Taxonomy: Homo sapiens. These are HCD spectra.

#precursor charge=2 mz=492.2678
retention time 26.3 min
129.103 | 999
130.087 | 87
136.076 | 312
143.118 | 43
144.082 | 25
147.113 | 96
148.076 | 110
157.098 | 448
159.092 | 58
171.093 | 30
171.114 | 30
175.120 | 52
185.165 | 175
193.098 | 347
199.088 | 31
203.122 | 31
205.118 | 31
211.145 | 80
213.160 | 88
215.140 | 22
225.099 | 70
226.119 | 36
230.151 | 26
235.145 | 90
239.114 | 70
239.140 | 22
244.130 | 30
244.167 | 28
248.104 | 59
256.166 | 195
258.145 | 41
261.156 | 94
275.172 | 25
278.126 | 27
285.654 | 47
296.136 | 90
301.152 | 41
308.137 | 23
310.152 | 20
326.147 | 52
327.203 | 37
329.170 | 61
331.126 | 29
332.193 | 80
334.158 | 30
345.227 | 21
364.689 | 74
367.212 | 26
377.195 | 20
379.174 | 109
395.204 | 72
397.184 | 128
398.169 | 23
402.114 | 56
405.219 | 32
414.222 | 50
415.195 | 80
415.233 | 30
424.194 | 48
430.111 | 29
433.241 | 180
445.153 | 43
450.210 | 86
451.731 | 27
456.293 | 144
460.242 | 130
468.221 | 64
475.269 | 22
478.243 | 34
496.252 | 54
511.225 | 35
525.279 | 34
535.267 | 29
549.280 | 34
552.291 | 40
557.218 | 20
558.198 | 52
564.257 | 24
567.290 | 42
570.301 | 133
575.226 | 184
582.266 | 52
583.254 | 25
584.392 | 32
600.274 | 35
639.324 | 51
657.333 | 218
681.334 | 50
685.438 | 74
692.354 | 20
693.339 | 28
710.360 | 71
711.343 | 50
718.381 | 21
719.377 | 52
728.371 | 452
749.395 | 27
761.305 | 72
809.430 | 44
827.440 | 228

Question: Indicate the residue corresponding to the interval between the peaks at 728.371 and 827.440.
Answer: The gap amounts to 99.069; the matching residue is valine (V) at residue mass 99.068.

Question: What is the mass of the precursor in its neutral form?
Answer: Mass (neutral) 982.521 Da, computed as (m/z − 1.00728) × 2.

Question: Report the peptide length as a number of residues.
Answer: 9 residues long.

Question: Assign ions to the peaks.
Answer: a1 at 129.103, y1-NH3 at 130.087, internal-VA-CO at 143.118, y1 at 147.113, b1 at 157.098, internal-VA at 171.114, internal-SH at 225.099, internal-HT at 239.114, y2-NH3 at 244.130, b2 at 256.166, internal-VAS at 258.145, y2 at 261.156, internal-ASH-H2O at 278.126, y5^2 at 285.654, internal-ASH at 296.136, internal-SHT-H2O at 308.137, internal-HTA at 310.152, internal-SHT at 326.147, b3 at 327.203, y6^2 at 329.170, y3 at 332.193, y7^2 at 364.689, internal-VASH at 395.204, internal-ASHT at 397.184, y8-H2O^2 at 405.219, y8^2 at 414.222, y4-H2O at 415.233, internal-HTAN at 424.194, y4 at 433.241, y5-H2O at 552.291, y5 at 570.301, y6-H2O at 639.324, y6 at 657.333, y7-H2O at 710.360, y7-NH3 at 711.343, y7 at 728.371, y8-H2O at 809.430, y8 at 827.440

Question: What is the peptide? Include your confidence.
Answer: (+43.01)-IVASHTANK (confidence 0.99)

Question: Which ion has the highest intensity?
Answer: Assignment for m/z 129.103: a1, i.e. the first residue (I), charge 1+, minus CO.